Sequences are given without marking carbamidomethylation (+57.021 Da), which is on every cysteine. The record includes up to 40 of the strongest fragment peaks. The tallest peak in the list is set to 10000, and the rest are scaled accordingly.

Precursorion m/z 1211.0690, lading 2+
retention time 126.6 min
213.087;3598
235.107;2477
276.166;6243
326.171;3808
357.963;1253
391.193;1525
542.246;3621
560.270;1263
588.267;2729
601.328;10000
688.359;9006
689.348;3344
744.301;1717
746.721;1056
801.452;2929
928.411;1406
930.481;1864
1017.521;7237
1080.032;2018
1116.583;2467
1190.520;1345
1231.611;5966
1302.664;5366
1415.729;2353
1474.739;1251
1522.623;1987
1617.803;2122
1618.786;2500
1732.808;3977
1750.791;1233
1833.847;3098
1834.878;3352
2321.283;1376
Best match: DFPDLTDSDLADVSELSPIDTR (0.99)
Mods: none | Chemical formula: C103H161N25O42 | Mass error: +0.1 ppm | Protein match: Ubiquitin-like protease family profile domain-containing protein (pRL70107, Q1M9S1) | Location: 623-644 | Neutral mass: 2420.123 Da | Residues the ladder does not order: D1-F2, P3-L5, S8-D9, P18-I19, T21-R22
Assigned peaks:
276.166	y2
391.193	y3
601.328	y5
688.359	y6
801.452	y7
930.481	y8
1017.521	y9
1116.583	y10
1231.611	y11
1302.664	y12
1415.729	y13
1617.803	y15
1732.808	y16
1833.847	y17
1080.032	y20²⁺
588.267	b5
1190.520	b11
235.107	a2
560.270	a5
213.087	int. PD
326.171	int. PDL
542.246	int. PDLTD

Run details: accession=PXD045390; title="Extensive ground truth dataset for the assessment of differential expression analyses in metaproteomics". The peptides result from digestion with trypsin. MS/MS on Orbitrap Exploris 480, fragmentation by HCD.